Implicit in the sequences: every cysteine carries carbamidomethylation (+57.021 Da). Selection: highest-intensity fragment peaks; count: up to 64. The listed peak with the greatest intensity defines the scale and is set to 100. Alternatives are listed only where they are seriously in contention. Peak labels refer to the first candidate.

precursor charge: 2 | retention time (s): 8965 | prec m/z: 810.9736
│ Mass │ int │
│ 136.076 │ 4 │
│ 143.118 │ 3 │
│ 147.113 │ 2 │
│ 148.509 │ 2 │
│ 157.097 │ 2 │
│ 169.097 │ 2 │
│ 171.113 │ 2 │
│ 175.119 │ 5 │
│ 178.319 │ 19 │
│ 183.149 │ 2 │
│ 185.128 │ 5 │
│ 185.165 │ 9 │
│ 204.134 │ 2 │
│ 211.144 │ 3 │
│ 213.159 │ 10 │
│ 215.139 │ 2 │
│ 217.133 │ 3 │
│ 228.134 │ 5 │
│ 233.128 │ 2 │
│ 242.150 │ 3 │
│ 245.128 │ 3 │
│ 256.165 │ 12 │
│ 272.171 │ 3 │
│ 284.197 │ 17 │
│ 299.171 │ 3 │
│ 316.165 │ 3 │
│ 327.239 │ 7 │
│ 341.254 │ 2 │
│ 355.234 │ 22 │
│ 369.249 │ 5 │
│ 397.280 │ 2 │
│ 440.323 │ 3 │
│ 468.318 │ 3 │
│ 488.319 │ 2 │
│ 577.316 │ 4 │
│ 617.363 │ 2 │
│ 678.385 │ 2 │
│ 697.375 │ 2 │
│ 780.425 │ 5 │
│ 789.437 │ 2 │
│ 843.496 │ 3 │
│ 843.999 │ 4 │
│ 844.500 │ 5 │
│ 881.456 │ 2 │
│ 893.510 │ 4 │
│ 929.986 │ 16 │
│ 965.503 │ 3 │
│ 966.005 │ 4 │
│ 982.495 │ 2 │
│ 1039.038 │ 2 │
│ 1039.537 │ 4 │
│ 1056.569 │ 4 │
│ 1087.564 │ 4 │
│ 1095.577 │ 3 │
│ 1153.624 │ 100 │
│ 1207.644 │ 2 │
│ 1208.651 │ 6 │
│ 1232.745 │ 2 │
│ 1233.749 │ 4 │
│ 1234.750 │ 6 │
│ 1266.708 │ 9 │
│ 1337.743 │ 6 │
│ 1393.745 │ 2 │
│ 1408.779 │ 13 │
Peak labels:
136.08 → Imm-Y
175.12 → y1
183.15 → LP-CO internal
185.13 → IA internal
185.17 → a2
211.14 → LP internal
213.16 → b2
256.17 → IAA internal
284.20 → b3
327.24 → a4
355.23 → b4
369.25 → IAAL internal
440.32 → a5
468.32 → b5
488.32 → y4
577.32 → y9²⁺
617.36 → y5
780.43 → y6
893.51 → y7
1039.54 → y8-NH3
1056.57 → y8
1153.62 → y9
1266.71 → y10
1337.74 → y11
1408.78 → y12
Top hit: VIAALPYLYEISLR
Est. probability: 75%
Other possibilities: VIAALPYLYELSLR [25%]
The I/L forms fit the peaks equally well.

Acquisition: Sample details: organism: Homo sapiens; method: Orbitrap Fusion Lumos, trypsin digest, EThcD. The proteins were cleaved with trypsin. Fragmentation by HCD.